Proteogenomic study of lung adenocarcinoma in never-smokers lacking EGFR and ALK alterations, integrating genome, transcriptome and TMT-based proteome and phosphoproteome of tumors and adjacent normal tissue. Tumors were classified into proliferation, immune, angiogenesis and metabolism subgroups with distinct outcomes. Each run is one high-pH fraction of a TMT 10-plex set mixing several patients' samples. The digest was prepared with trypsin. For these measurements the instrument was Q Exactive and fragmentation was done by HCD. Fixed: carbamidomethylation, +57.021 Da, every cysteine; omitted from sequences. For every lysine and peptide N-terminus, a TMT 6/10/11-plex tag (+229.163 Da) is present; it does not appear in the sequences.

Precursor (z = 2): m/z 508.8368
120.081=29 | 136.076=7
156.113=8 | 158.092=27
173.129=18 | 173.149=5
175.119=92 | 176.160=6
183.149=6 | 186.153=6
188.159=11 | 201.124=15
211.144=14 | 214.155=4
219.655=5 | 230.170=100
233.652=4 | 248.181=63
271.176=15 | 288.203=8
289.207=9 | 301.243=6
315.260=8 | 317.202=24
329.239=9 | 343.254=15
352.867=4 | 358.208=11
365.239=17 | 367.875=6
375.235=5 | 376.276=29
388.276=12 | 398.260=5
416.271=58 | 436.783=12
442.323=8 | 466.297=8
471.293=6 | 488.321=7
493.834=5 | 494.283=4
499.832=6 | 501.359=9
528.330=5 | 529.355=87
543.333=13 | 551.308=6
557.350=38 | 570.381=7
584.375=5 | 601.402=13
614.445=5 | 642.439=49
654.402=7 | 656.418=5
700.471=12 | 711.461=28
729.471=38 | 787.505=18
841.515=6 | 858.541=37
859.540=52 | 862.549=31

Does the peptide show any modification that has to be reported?
The answer is no.

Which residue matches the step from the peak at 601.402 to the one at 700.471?
The spacing comes out at 99.069. That corresponds to valine (V), residue mass 99.068.

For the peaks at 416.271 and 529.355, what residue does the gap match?
Observed difference: 113.084. Matching residue: leucine or isoleucine (L/I). Residue mass: 113.084.

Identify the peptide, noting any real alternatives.
SVLLSLR [0.90] / SVILSLR [0.10]
Mass alone cannot separate the I and L versions.

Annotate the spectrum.
158.092 = y1-NH3 | 173.129 = int. LS-CO | 175.119 = y1 | 201.124 = int. LS | 230.170 = intact tag | 271.176 = y2-NH3 | 288.203 = y2 | 289.207 = a1 | 317.202 = b1 | 358.208 = y3-NH3 | 375.235 = y3 | 388.276 = a2 | 398.260 = b2-H2O | 416.271 = b2 | 471.293 = y4-NH3 | 488.321 = y4 | 499.832 = precursor-H2O^2 | 501.359 = a3 | 529.355 = b3 | 584.375 = y5-NH3 | 601.402 = y5 | 614.445 = a4 | 642.439 = b4 | 700.471 = y6 | 711.461 = b5-H2O | 729.471 = b5